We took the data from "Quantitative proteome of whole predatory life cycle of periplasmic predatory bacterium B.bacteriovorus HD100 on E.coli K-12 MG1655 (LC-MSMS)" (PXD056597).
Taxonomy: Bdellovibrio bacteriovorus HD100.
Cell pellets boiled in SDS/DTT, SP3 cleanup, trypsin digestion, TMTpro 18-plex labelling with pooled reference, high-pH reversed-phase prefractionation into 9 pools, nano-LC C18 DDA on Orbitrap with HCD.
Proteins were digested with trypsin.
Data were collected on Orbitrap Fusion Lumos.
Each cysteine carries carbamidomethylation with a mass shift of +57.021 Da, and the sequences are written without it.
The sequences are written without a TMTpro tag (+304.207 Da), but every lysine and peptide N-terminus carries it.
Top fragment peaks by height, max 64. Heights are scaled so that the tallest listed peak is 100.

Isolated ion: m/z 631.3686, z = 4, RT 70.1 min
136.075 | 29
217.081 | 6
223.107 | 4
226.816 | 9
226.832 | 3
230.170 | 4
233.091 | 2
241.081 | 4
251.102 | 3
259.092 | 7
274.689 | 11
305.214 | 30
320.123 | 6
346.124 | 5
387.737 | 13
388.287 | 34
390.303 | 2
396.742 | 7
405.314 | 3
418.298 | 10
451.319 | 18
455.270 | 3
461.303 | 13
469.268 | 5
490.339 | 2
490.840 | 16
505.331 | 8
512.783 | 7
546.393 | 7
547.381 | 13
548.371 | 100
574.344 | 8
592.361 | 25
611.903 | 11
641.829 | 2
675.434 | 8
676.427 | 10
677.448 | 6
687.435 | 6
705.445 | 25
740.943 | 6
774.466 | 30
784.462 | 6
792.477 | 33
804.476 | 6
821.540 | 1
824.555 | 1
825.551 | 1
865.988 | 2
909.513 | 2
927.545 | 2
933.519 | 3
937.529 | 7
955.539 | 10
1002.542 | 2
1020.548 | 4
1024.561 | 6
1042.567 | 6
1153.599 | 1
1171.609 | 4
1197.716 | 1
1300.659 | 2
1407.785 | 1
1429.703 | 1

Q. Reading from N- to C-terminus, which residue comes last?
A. K = lysine.

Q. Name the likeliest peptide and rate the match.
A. LSSLSYSEEELKPK, probability 99%

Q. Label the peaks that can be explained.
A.
136.08 → Y immonium
217.08 → internal-SE
223.11 → internal-SY-CO
233.09 → internal-SY-H2O
241.08 → internal-EE-H2O
251.10 → internal-SY
259.09 → internal-EE
274.69 → y2^2
305.21 → cleaved tag
346.12 → internal-SEE
390.30 → a1
418.30 → b1
451.32 → y1
490.84 → y3^2
505.33 → b2
546.39 → internal-LK
547.38 → y4^2
548.37 → y2
574.34 → b3-H2O
592.36 → b3
611.90 → y5^2
675.43 → internal-ELK
676.43 → y6^2
677.45 → a4
687.44 → b4-H2O
705.45 → b4
740.94 → y7^2
774.47 → b5-H2O
784.46 → y8^2
792.48 → b5
804.48 → internal-EELK
865.99 → y9^2
909.51 → y10^2
927.55 → a6
937.53 → b6-H2O
955.54 → b6
1024.56 → b7-H2O
1042.57 → b7
1153.60 → b8-H2O
1171.61 → b8
1300.66 → b9
1429.70 → b10

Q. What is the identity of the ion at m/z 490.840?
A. The ion y3^2 accounts for m/z 490.840: the last 3 residues (KPK), charge 2+.

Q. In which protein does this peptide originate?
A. Swiss Army Knife 2H phosphoesterase domain-containing protein (Bd2054, Q6MLF7), residues 25 to 38.

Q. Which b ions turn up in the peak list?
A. b1, b2, b3, b4, b5, b6, b7, b8, b9 and b10.

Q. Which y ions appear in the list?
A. y1, y2, y3, y4, y5, y6, y7, y8, y9 and y10.